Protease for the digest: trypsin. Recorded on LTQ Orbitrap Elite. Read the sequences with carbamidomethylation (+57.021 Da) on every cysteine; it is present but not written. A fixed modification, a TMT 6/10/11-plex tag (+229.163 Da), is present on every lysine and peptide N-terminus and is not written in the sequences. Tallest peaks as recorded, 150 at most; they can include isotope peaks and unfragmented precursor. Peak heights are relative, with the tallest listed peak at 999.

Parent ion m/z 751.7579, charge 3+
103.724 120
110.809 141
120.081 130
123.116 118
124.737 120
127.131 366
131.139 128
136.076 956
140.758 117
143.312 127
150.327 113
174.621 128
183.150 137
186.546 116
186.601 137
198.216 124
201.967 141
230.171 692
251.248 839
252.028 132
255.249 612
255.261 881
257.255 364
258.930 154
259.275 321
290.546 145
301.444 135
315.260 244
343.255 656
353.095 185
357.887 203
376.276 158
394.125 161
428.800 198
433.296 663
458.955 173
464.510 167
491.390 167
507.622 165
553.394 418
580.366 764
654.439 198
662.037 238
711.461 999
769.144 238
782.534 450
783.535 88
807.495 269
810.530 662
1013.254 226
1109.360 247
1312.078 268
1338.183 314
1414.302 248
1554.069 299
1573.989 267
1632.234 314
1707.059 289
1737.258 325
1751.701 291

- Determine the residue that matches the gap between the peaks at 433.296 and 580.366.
  Observed difference: 147.070. Matching residue: phenylalanine (F). Residue mass: 147.068.

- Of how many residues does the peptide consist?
  17 residues.

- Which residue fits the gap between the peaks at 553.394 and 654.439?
  Gap 101.045: threonine (T), residue mass 101.048.

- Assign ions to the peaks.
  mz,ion
376.276,y1+
433.296,y2+
580.366,y3+
807.495,y5+
343.255,b1+
553.394,b3+
654.439,b4+
711.461,b5+
810.530,b6+
315.260,a1+
782.534,a6+
394.125,int YDD
120.081,imm F
136.076,imm Y
230.171,whole tag
127.131,reporter ion
131.139,reporter ion
783.535,a6+ isotope

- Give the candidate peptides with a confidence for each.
  IPITGVYDDATANLFGK
Reliability: 99%

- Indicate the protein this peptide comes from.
  Matrix metalloproteinase-14 (Membrane-inserted) (MGAL_10B064187, A0A8B6GWE8), residues 55 to 71; number of other genes with the same peptide: 1.

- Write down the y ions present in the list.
  y1, y2, y3 and y5.

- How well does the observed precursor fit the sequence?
  A theoretical m/z of 751.7559 puts the error at +2.7 ppm.

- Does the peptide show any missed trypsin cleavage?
  None were missed.